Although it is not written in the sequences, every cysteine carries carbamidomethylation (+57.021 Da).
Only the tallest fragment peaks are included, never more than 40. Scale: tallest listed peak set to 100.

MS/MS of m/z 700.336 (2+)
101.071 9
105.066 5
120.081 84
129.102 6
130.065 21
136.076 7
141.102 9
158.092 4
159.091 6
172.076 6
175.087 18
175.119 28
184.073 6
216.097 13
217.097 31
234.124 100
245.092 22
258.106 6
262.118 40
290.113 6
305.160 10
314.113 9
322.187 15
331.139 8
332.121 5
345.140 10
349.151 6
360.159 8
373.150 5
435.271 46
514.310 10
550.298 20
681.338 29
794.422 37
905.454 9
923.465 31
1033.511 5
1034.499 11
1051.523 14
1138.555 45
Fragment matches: y1 = 175.119 | y2 = 322.187 | y3 = 435.271 | y4 = 550.298 | y5 = 681.338 | y6 = 794.422 | y7 = 923.465 | y8 = 1051.523 | y9 = 1138.555 | b2 = 262.118 | b3 = 349.151 | y1-NH3 = 158.092 | y2-NH3 = 305.160 | y7-H2O = 905.454 | y8-H2O = 1033.511 | y8-NH3 = 1034.499 | b2-NH3 = 245.092 | b3-H2O = 331.139 | b3-NH3 = 332.121 | a2 = 234.124 | int. SQ = 216.097 | int. QE = 258.106 | int. SQE = 345.140 | int. LMD = 360.159 | Q immonium = 101.071 | F immonium = 120.081
Sequence: NFSQELMDIFR
Assignment confidence: almost certain
Alternatives: none
Mods: none
Elemental formula: C62H94N16O19S

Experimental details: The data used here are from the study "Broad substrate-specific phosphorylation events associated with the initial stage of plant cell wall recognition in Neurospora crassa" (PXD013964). Sampled organism(s): Neurospora crassa. Conditions of this sample: strain: FGSC 2489; genotype: wild type; medium: Vogel's salts, pre-grown on 2% sucrose; treatment: glucomannodextrins; dose: 2 mM; time: 2 minute. Protein cleavage by trypsin. The measurements were made on Q Exactive.